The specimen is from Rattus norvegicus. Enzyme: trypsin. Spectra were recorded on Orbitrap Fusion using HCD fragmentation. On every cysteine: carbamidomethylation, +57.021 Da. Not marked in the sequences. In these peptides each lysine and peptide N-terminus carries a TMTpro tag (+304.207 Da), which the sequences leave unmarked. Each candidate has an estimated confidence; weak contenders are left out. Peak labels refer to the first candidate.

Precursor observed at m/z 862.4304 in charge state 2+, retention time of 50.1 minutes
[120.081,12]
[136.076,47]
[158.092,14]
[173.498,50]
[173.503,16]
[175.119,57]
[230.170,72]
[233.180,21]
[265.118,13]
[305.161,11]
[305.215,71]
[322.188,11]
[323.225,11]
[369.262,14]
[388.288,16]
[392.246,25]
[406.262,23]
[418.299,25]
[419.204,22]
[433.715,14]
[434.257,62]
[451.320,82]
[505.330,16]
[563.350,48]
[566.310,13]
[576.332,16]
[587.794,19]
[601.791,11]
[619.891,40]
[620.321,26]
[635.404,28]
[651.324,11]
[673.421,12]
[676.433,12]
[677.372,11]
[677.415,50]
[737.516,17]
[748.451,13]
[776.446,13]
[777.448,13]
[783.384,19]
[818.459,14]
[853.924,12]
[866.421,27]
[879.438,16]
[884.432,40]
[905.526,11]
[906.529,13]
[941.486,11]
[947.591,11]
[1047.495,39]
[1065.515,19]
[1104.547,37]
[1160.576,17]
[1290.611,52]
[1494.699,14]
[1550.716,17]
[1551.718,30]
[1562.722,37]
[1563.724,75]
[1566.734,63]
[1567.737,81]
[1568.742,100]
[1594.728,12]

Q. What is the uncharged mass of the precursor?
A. It is 1722.846 Da, since (m/z − 1.00728) × 2 gives that value.

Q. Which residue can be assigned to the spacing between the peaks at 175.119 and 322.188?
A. Gap of 147.069 observed, consistent with residue mass 147.068 for phenylalanine (F).

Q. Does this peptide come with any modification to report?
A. None.

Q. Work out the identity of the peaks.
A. {"175.119": "y1", "322.188": "y2", "677.372": "y5", "941.486": "y7", "1104.547": "y8", "1290.611": "y10", "434.257": "b1", "620.321": "b3", "783.384": "b4", "884.432": "b5", "1047.495": "b6", "1160.576": "b7", "158.092": "y1-NH3", "305.161": "y2-NH3", "419.204": "y3-NH3", "866.421": "b5-H2O", "406.262": "a1", "853.924": "parent-NH3++", "120.081": "immonium F", "136.076": "immonium Y", "305.215": "cleaved tag"}

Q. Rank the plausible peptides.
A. EGEYTYIQNFR [near certain]

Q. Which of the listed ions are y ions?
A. y1, y2, y5, y7, y8 and y10.

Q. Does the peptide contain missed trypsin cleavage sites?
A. The peptide contains none.

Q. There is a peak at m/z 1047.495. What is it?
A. The peak at m/z 1047.495 belongs to b6, i.e. the first 6 residues (EGEYTY), charge 1+.

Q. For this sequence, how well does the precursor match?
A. m/z (calc) = 862.4342; error = -4.4 ppm.